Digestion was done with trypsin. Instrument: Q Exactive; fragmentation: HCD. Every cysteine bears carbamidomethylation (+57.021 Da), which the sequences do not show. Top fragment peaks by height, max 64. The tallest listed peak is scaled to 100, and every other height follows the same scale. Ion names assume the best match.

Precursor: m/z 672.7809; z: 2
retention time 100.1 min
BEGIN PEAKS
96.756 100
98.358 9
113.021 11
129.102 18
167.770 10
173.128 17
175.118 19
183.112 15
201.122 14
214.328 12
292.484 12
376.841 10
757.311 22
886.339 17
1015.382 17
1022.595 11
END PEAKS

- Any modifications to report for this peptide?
  No.

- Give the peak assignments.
  y5 757.311
y1 175.118
y7 1015.382
y6 886.339
a2 173.128
b2-H2O 183.112
b2 201.122

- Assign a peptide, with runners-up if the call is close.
  1. LSEEEMQCYR [99%]

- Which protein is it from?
  AB hydrolase-1 domain-containing protein (TRIADDRAFT_64295, B3S950, Trichoplax adhaerens), residues 192 to 201.

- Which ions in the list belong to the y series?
  y1, y5, y6 and y7.

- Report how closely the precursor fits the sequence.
  Calc. m/z 672.7816, error -1.0 ppm.

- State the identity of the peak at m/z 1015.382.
  You are looking at y7 at m/z 1015.382, which corresponds to the last 7 residues (EEMQCYR), charge 1+.